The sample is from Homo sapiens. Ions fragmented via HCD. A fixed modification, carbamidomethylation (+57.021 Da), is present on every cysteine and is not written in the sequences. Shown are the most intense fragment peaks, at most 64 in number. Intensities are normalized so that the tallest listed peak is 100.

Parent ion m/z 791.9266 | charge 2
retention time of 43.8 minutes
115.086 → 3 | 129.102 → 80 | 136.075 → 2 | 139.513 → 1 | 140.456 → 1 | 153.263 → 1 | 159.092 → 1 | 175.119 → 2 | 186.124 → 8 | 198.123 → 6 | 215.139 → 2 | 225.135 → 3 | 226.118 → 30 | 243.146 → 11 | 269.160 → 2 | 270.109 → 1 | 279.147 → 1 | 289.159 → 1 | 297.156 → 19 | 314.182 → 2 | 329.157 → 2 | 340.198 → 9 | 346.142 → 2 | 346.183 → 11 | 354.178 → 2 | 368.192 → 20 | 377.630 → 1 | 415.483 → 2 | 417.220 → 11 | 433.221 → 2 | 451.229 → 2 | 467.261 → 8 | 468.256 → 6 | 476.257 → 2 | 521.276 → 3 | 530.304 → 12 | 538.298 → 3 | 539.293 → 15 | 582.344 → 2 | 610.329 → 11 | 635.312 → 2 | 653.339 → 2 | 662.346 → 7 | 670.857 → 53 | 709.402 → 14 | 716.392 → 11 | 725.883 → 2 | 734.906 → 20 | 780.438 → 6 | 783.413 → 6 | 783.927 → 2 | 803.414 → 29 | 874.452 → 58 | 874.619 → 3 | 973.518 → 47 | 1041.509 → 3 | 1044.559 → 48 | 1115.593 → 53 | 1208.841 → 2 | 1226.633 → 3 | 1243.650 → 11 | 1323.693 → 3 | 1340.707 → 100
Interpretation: GGKPQAAVASWLAGGGR
Confidence in the match: 0.99
Theoretical neutral mass: 1581.8376 Da | Protein match: Glucoside xylosyltransferase 1 (GXYLT1, Q4G148) | Location: 38-54 | Protein's organism: Homo sapiens | Order not shown by the fragments: S10-W11
Peak annotations:
159.092	Imm-W
175.119	y1
186.124	internal-GK
225.135	b3-18
226.118	b3-17
243.146	b3
289.159	y3
297.156	internal-PQA
329.157	y4-17
340.198	b4
346.183	y4
368.192	internal-PQAA
417.220	y5
451.229	b5-17
467.261	internal-PQAAV
468.256	b5
530.304	y6
538.298	internal-PQAAVA
539.293	b6
610.329	b7
662.346	y14-17^2
670.857	y14^2
709.402	b8
734.906	y15^2
780.438	b9
783.413	precursor-17^2
803.414	y8
874.452	y9
973.518	y10
1044.559	y11
1115.593	y12
1226.633	y13-17
1243.650	y13
1340.707	y14